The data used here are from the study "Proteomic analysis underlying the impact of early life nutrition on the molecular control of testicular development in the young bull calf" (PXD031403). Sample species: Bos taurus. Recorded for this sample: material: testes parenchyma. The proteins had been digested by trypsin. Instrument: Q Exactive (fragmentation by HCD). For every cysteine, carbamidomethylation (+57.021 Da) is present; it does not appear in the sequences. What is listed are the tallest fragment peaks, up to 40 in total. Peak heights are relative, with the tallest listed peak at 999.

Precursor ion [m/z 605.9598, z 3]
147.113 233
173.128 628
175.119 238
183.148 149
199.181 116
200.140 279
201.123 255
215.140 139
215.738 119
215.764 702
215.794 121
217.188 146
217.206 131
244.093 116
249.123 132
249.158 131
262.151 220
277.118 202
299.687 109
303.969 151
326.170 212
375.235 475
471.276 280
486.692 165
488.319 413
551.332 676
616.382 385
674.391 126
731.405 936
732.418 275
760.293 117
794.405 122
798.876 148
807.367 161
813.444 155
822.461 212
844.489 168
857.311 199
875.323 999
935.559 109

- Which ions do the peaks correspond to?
  - 175.119: y1
- 262.151: y2
- 375.235: y3
- 488.319: y4
- 616.382: y5
- 731.405: y6
- 844.489: y7
- 471.276: y8^2
- 760.293: b6
- 875.323: b7
- 486.692: b8^2
- 299.687: y5-H2O^2
- 857.311: b7-H2O
- 173.128: internal IS-CO
- 201.123: internal IS
- 244.093: internal DQ
- 326.170: internal DPL

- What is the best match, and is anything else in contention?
  KEDEEEDPLDQLISR
Conf.: 99%

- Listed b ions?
  b6, b7 and b8.

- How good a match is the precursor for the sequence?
  The theoretical value, m/z 605.9584, yields a relative error of +2.3 ppm.